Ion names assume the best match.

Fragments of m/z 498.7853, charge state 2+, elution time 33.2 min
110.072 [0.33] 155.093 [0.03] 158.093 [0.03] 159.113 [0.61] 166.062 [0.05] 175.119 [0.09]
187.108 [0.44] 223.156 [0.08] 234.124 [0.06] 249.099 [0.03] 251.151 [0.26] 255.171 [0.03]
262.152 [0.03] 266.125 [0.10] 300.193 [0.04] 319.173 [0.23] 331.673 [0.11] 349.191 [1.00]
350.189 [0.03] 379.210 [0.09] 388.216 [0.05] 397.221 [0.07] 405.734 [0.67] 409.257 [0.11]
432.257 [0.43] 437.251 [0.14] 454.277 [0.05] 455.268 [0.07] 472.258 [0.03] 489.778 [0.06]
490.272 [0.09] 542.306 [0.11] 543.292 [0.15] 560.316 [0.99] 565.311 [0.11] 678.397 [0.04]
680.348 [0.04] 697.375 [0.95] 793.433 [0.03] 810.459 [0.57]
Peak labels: y_1 175.119, y_2 262.152, y_3 319.173, y_4 432.257, y_5 560.316, y_6 697.375, y_6(2+) 349.191, y_7 810.459, y_7(2+) 405.734, y_8(2+) 455.268, b_2 187.108, b_3 300.193, b_4 437.251, b_5 565.311, b_6 678.397, y_1-NH3 158.093, y_5-H2O 542.306, y_5-NH3 543.292, y_6-NH3 680.348, y_7-NH3 793.433, y_7-NH3(2+) 397.221, a_2 159.113, a_4 409.257, precursor-H2O(2+) 489.778, precursor-NH3(2+) 490.272, int(LH-CO) 223.156, int(LH) 251.151, int(HQ) 266.125, int(LHQ) 379.210, Imm-H 110.072
Best match: SVLHQLGSR
Assignment confidence: 0.99
Mods: none | Formula: C42H73N15O13 | Error: +4.8 ppm | Intensity explained: 95% | Protein: Mitogen-activated protein kinase 15 (MAPK15, Q8TD08) | Location: 252-260 | Stretches of unproven order: none

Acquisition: Species: Homo sapiens. Fragmentation: HCD.